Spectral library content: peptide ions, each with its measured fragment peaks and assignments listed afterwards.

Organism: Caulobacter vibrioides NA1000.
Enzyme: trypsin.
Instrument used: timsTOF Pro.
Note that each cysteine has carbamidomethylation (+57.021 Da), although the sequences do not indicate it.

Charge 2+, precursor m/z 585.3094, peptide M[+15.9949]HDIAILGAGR
221.104(12) "b(2)-CH4SO+"
230.123(3)
246.097(4)
269.129(3)
279.174(5)
285.100(8) "b(2)+"
294.177(5)
296.188(4)
336.132(6) "b(3)-CH4SO+"
360.202(9) "y(4)+"
373.177(3)
385.104(5)
390.154(4)
400.126(22) "b(3)+"
421.225(5)
434.227(5) "b(8)++"
442.259(4)
447.198(6)
449.214(5) "b(4)-CH4SO+"
473.285(11) "y(5)+"
486.222(3)
490.112(3)
509.262(3)
511.788(11) "y(10)++"
513.215(17) "b(4)+"
514.763(3)
520.795(4)
521.260(3)
524.245(4)
524.760(3)
528.765(3)
539.796(6)
545.781(3)
553.268(4)
553.307(28) "precursor-CH4SO++"
562.290(3)
564.267(3)
576.304(6) "precursor-H2O++"
577.239(5)
577.283(7)
587.372(8)
657.405(42) "y(7)+"
658.390(6)
669.335(4)
683.371(4)
697.339(4) "b(6)+"
733.704(3)
745.335(4)
745.405(7)
747.399(3)
770.490(34) "y(8)+"
816.349(3)
835.903(3)
844.453(7)
848.357(4)
885.518(37) "y(9)+"
895.415(3)
911.463(8)
1022.567(8)
1022.570(27) "y(10)+"
1087.595(22)
1105.611(47)
1168.682(9)
1169.604(100)
Confidence in the match: 0.99

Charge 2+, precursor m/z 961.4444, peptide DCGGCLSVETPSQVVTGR
275.075(2)
333.191(8) "y(3)+"
334.186(3)
338.135(2)
379.138(2)
407.129(3)
432.258(8) "y(4)+"
448.221(2)
487.102(2)
517.274(2)
520.207(2)
531.328(7) "y(5)+"
550.140(10) "b(5)+"
552.137(2)
617.207(4)
627.214(2)
645.211(2) "b(6)-H2O+"
660.375(2)
663.219(12) "b(6)+"
665.226(4)
686.324(2)
705.826(2)
740.299(3)
742.380(2)
746.418(2) "y(7)+"
750.257(11) "b(7)+"
755.874(2)
777.883(2)
795.910(2)
802.279(3)
803.321(2)
815.386(2) "y(16)-NH3++"
831.310(7) "b(8)-H2O+"
843.469(35) "y(8)+"
848.725(2)
851.311(2)
919.861(2)
921.432(2)
931.299(2)
944.512(22) "y(9)+"
948.007(2)
957.467(4)
978.359(4) "b(9)+"
979.372(4)
980.339(3)
1061.401(2) "b(10)-H2O+"
1073.559(22) "y(10)+"
1079.407(2) "b(10)+"
1172.639(5) "y(11)+"
1241.646(2) "y(12)-H2O+"
1248.596(2)
1259.656(11) "y(12)+"
1295.588(2)
1461.684(2)
1902.859(6)
1918.919(8)
1921.876(51) "precursor+"
1927.977(7)
1935.958(4)
1938.862(3)
1939.958(100)
1955.905(4)
3881.725(3)
4850.887(32)
Confidence in the match: 0.99

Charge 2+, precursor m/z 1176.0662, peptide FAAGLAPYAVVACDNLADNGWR
314.193(2)
332.160(1) "APY internal"
332.206(2)
340.203(2)
347.166(1) "b(4)+"
376.202(1)
384.224(5)
389.219(2)
401.195(2) "y(3)-NH3+"
413.255(1)
419.225(1)
431.236(1)
432.261(10) "a(5)+"
433.234(1)
460.246(6) "b(5)+"
486.263(1)
487.275(3)
503.298(13) "a(6)+"
513.281(2) "b(6)-H2O+"
530.299(1) "PYAVV internal"
531.291(33) "b(6)+"
532.260(3) "y(4)+"
573.338(1)
585.345(1)
603.343(1)
628.346(4) "b(7)+"
647.280(4) "y(5)+"
649.094(1)
664.344(1)
676.353(1)
718.333(2) "y(6)+"
719.324(2)
791.408(2) "b(8)+"
792.406(8)
814.454(1)
831.408(2) "y(7)+"
862.431(1) "b(9)+"
910.925(2) "y(16)++"
912.934(2)
943.497(1) "b(10)-H2O+"
945.444(6) "y(8)+"
949.431(1)
962.498(6)
1031.970(1)
1060.579(2) "b(11)+"
1061.573(2)
1067.003(2) "y(20)++"
1068.027(1)
1121.510(3)
1132.520(1)
1154.072(1)
1167.563(3) "precursor-NH3++"
1168.047(1)
1169.568(2)
1183.098(1)
1220.521(3) "y(10)+"
1231.483(1)
1291.532(10) "y(11)+"
1392.657(1)
2350.357(3)
2351.128(100)
Confidence in the match: 0.99

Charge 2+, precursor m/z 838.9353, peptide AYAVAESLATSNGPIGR
235.109(6) "b(2)+"
306.144(46) "b(3)+"
316.166(5)
334.179(8) "YAV internal"
371.191(7) "AVAE internal"
377.180(8)
377.219(11) "a(4)+"
378.195(4)
378.218(4)
393.174(7)
401.204(5) "AESL internal"
405.215(31) "b(4)+"
417.181(7)
419.229(4)
431.226(8)
432.266(5)
433.211(7)
435.182(8)
442.232(5)
442.280(10) "y(4)+"
443.231(6)
448.253(17)
476.252(14) "b(5)+"
484.773(4)
489.234(5)
499.304(20) "y(5)+"
506.225(11)
511.254(4)
534.281(4)
559.286(9)
560.269(7)
575.237(7)
577.290(5)
577.305(5)
578.294(13)
587.316(9)
605.297(33) "b(6)+"
613.342(22) "y(6)+"
618.837(5)
624.331(6)
631.364(5)
647.307(6)
658.351(18)
665.343(5)
672.347(8)
674.316(10) "b(7)-H2O+"
675.313(11)
678.376(6)
692.322(23) "b(7)+"
700.375(50) "y(7)+"
706.338(6)
777.390(6)
787.404(6) "b(8)-H2O+"
788.403(7)
801.421(71) "y(8)+"
805.412(14) "b(8)+"
854.451(5) "y(9)-H2O+"
872.460(100) "y(9)+"
878.457(6)
985.545(28) "y(10)+"
1072.571(61) "y(11)+"
1201.616(44) "y(12)+"
1255.656(5)
1272.654(69) "y(13)+"
Confidence in the match: 0.99

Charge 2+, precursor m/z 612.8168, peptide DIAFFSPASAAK
201.124(11) "a(2)+"
219.111(3) "AF internal"
229.117(29) "b(2)+"
231.121(3)
256.129(5) "SPA internal"
272.658(5) "y(6)++"
282.143(4) "b(3)-H2O+"
289.185(6) "y(3)+"
300.154(37) "b(3)+"
301.149(7) "ASAA internal"
310.159(4)
327.164(7) "PASA internal"
341.176(3)
342.159(4)
366.187(3)
376.179(3)
376.218(4) "y(4)+"
381.203(4)
382.176(6) "FFS internal"
398.200(3) "PASAA internal"
402.201(3)
410.171(4)
416.215(8)
447.226(8) "b(4)+"
447.254(7) "y(5)+"
453.212(5) "AFFS internal"
467.225(3)
467.231(7)
481.209(4)
485.233(9)
491.261(3)
499.205(3)
520.292(3)
525.247(4)
526.294(4) "y(6)-H2O+"
544.310(71) "y(6)+"
559.339(6)
561.273(5)
561.348(3)
591.293(3)
591.786(3)
594.300(3) "b(5)+"
605.311(3)
631.340(89) "y(7)+"
632.310(6)
634.308(3)
654.386(3)
690.327(3)
693.369(3)
707.405(8)
759.370(3)
760.412(3) "y(8)-H2O+"
778.412(100) "y(8)+"
779.377(5)
893.486(7)
893.499(4)
925.477(55) "y(9)+"
926.450(4)
929.521(3)
936.499(3)
980.522(16)
996.518(52) "y(10)+"
1163.566(5)
1226.676(6)
Confidence in the match: 0.99

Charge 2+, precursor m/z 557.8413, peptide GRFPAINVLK
198.105(2)
260.195(3) "y(2)+"
288.213(1)
300.169(1)
308.195(2)
312.150(1)
314.184(1)
322.690(2)
329.185(1)
331.204(5)
356.703(2)
359.262(4) "y(3)+"
361.199(2) "b(3)+"
365.716(1)
369.758(2)
378.711(4) "b(7)++"
413.245(1)
414.750(2)
417.201(2)
428.242(2) "b(8)++"
428.255(2)
435.250(1)
439.227(1)
441.204(1)
443.749(2)
462.278(4)
475.308(1)
501.296(1) "a(5)+"
515.323(2)
529.289(6) "b(5)+"
535.336(2)
570.320(1)
614.387(5)
625.354(1) "b(6)-NH3+"
627.383(1)
642.376(8) "b(6)+"
642.466(2)
643.329(1)
685.349(2)
713.424(2)
717.414(3)
729.433(2)
735.768(2)
742.403(1)
756.078(2)
756.418(24) "b(7)+"
759.427(2)
786.412(1)
827.491(17) "a(8)+"
828.514(2)
829.487(3)
844.417(2)
855.486(15) "b(8)+"
901.549(2) "y(8)+"
925.552(2)
940.568(6) "a(9)+"
951.542(2) "b(9)-NH3+"
968.568(4) "b(9)+"
986.593(4)
987.564(1)
1002.500(1)
1046.503(2)
1097.069(1)
1114.674(100) "precursor+"
Confidence in the match: 0.99